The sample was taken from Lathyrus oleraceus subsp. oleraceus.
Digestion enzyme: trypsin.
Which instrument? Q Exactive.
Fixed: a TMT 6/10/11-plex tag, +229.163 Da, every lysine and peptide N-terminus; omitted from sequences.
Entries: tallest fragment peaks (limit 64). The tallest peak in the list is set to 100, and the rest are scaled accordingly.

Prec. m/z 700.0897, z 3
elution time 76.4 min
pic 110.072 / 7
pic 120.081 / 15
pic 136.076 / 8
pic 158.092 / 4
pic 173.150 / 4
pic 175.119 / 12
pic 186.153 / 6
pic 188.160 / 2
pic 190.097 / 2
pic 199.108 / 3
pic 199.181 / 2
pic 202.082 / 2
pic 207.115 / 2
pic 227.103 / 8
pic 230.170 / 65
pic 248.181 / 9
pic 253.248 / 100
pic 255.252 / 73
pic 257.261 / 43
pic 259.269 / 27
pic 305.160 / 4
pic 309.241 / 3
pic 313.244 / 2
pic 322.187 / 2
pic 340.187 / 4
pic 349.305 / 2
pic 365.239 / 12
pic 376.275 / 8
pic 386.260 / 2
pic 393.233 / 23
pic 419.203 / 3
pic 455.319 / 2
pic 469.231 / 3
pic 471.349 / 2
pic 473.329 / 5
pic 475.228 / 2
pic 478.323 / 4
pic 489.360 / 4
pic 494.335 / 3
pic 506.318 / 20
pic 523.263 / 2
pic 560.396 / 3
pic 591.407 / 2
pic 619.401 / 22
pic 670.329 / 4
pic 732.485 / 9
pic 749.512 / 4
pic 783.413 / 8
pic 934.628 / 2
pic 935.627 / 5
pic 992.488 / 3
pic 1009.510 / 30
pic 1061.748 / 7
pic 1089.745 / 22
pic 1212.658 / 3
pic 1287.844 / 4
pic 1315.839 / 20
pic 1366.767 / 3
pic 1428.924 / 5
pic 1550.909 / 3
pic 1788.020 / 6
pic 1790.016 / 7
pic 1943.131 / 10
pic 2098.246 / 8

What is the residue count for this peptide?
13 residues long.

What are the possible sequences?
YLLLKPEIFSNFR - 0.99

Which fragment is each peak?
175.12,y1
322.19,y2
523.26,y4
670.33,y5
783.41,y6
1009.51,y8
1366.77,y9
393.23,b1
506.32,b2
619.40,b3
732.49,b4
1089.75,b5
1315.84,b7
1428.92,b8
158.09,y1-NH3
305.16,y2-NH3
419.20,y3-NH3
992.49,y8-NH3
365.24,a1
478.32,a2
591.41,a3
1061.75,a5
1287.84,a7
2098.25,parent
340.19,internal PEI
120.08,imm F
136.08,imm Y
230.17,tag ion

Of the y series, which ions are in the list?
y1, y2, y4, y5, y6, y8 and y9.